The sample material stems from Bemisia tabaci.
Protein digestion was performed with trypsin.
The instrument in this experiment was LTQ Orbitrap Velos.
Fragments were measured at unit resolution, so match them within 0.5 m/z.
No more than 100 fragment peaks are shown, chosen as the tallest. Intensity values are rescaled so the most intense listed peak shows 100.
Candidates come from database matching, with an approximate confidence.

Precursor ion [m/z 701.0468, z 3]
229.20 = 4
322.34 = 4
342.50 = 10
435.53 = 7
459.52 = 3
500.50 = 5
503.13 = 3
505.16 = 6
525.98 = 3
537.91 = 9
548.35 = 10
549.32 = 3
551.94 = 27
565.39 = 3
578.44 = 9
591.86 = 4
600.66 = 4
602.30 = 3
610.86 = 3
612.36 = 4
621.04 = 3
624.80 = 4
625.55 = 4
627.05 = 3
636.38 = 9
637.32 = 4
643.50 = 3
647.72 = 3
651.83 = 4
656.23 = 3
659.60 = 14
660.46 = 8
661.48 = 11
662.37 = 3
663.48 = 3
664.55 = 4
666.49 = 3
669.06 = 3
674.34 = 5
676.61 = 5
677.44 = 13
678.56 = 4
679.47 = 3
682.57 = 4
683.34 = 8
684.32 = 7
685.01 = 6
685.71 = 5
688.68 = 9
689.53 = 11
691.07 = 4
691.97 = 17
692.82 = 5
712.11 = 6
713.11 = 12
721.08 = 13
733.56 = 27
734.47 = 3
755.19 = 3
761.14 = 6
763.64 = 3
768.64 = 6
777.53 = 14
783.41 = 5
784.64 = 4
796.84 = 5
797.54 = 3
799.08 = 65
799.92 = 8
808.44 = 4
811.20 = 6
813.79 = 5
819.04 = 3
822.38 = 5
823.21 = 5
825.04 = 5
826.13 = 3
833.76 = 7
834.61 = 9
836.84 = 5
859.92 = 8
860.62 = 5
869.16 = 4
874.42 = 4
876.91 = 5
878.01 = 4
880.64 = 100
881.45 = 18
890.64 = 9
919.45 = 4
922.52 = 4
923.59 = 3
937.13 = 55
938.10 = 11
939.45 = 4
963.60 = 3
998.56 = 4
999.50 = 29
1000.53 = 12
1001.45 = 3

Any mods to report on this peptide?
Modified: yes (oxidation on M8).

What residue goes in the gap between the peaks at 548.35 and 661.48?
Here the gap is 113.13, a match for leucine or isoleucine (L/I) with its residue mass of 113.08.

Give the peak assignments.
548.35 → y4
661.48 → y5 +L
922.52 → y7 +NF
713.11 → y11 2+
677.44 → b6
721.08 → b12 2+
777.53 → b13 2+ +L
890.64 → b15 2+ +LL
549.32 → y4 isotope
662.37 → y5 isotope
678.56 → b6 isotope
923.59 → y7 isotope

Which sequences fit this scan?
1) ELAHLLPM[Oxidation]EENFLLLFR (prob. 0.90)

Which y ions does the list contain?
y4, y5, y7 and y11.